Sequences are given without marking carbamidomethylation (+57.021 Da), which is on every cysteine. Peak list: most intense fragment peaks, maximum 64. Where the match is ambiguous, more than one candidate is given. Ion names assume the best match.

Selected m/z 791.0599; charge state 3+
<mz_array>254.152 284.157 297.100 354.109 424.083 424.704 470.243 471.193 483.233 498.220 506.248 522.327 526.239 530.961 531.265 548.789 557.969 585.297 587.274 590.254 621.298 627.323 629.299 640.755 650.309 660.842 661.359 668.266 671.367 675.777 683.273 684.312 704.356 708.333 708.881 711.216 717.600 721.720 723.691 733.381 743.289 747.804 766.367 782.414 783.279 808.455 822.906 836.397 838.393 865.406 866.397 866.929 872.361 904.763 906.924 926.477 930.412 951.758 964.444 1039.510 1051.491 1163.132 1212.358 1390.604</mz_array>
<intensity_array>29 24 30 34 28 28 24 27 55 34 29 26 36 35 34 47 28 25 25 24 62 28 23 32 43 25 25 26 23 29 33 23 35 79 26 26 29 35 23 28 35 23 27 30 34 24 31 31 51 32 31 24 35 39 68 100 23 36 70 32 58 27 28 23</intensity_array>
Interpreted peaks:
ion	m/z
y5	621.298
y6 +S	708.333
y7 +Q	836.397
y8 +Q	964.444
y9 +S	1051.491
y9²⁺	526.239
b7	650.309
b9 +SQ	865.406
Match: TGVTSGFSQITQISQQSVCQSK
Assignment confidence: highly likely
Monoisotopic mass: 2370.1485 Da | Bond coverage: 7 of 21 | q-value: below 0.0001 | Observed mass: 2370.158 Da

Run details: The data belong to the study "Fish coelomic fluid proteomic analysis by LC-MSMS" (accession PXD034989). Digest: trypsin. The instrument in this experiment was timsTOF Pro.